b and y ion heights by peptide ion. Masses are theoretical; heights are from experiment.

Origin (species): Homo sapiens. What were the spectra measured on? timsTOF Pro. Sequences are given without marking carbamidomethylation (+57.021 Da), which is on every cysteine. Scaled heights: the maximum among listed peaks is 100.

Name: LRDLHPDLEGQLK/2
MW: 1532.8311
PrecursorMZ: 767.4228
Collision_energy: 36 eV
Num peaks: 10
385.219 58 b3
445.277 53 y4
635.362 53 b5
687.404 100 y6
847.442 44 b7
899.483 48 y8
1036.542 24 y9
1146.590 22 b10
1149.626 24 y10
1274.649 23 b11

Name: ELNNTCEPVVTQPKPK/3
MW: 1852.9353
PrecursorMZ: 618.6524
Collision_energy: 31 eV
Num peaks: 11
244.166 50 y2
469.313 100 y4
497.308 69 y9++
561.830 86 y10++
597.372 43 y5
698.420 48 y6
797.488 12 y7
806.412 25 y14++
896.556 12 y8
993.609 15 y9
1122.652 32 y10

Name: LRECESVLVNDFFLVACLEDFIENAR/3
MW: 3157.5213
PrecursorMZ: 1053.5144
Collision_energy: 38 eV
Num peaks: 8
489.242 63 y4
602.326 35 y5
805.388 85 b13++
861.930 38 b14++
864.421 100 y7
1266.578 82 y10
1335.651 58 b22++
1337.615 37 y11

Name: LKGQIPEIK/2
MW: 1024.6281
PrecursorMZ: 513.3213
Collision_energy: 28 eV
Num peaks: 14
242.186 31 b2
260.197 56 y2
299.208 34 b3
389.239 22 y3
427.266 28 b4
486.292 85 y4
540.350 34 b5
599.376 46 y5
637.403 22 b6
727.435 19 y6
766.446 33 b7
784.456 100 y7
879.530 36 b8
912.551 66 y8

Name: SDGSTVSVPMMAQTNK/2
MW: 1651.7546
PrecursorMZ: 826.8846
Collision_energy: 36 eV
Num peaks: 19
347.120 60 b4
362.203 21 y3
448.167 60 b5
490.262 83 y4
547.236 75 b6
561.299 91 y5
634.268 28 b7
692.340 9 y6
733.336 42 b8
830.389 8 b9
920.433 88 y8
1019.501 18 y9
1092.470 40 b11
1106.533 100 y10
1205.602 62 y11
1291.566 30 b13
1306.649 16 y12
1393.681 9 y13
1450.703 8 y14

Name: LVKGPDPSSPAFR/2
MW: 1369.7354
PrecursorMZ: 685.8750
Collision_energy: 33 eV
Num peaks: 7
610.356 39 b6
664.341 33 y6
761.394 39 y7
973.474 93 y9
1030.495 100 y10
1158.590 82 y11
1196.631 15 b12

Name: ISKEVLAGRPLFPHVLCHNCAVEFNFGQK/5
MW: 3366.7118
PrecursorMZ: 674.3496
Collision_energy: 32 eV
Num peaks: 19
297.156 55 y5++
332.193 20 y3
335.710 100 b6++
458.261 42 b4
479.261 19 y4
557.329 34 b5
593.304 24 y5
656.393 43 b12++
670.413 42 b6
704.919 78 b13++
740.373 65 y6
798.472 16 b8
862.388 41 y14++
869.415 80 y7
879.525 22 b16++
911.922 72 y15++
968.484 52 y8
980.451 34 y16++
1199.551 23 y10

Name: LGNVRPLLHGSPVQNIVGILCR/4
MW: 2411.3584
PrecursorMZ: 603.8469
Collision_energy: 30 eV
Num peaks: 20
359.207 27 y6++
415.749 28 y7++
448.234 14 y3
529.317 45 b10++
561.318 36 y4
572.833 52 b11++
618.339 100 y5
621.359 19 b12++
670.893 32 b13++
678.377 15 y12++
717.408 28 y6
734.923 63 b14++
750.462 12 b7
791.944 39 b15++
830.492 6 y7
848.486 44 b16++
863.546 7 b8
944.535 11 y8
1000.605 5 b9
1144.659 7 b11

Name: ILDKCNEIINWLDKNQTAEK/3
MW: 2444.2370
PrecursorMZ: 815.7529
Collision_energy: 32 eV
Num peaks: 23
347.193 54 y3
448.240 10 y4
493.752 53 b8++
607.316 64 b10++
673.839 53 y11++
690.342 56 y6
700.356 39 b11++
730.381 80 y12++
818.437 35 y7
873.413 12 b7
933.464 25 y8
935.480 62 b15++
986.498 55 b8
988.481 42 y16++
1046.548 30 y9
1052.528 100 y17++
1085.552 26 b18++
1099.582 10 b9
1110.042 48 y18++
1150.073 25 b19++
1166.584 39 y19++
1232.627 10 y10
1346.670 29 y11

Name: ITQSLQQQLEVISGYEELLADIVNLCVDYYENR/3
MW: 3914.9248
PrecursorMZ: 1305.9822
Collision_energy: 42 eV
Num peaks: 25
289.162 37 y2
418.204 98 y3
543.314 33 b5
581.268 99 y4
671.372 38 b6
744.331 67 y5
799.431 15 b7
859.358 52 y6
958.427 11 y7
1040.573 42 b9
1118.457 62 y8
1169.616 43 b10
1231.541 48 y9
1268.684 72 b11
1324.631 14 y22++
1345.584 65 y10
1374.165 12 y23++
1381.769 59 b12
1444.653 100 y11
1468.801 49 b13
1525.822 11 b14
1557.737 35 y12
1559.258 11 y26++
1672.764 30 y13
1688.885 11 b15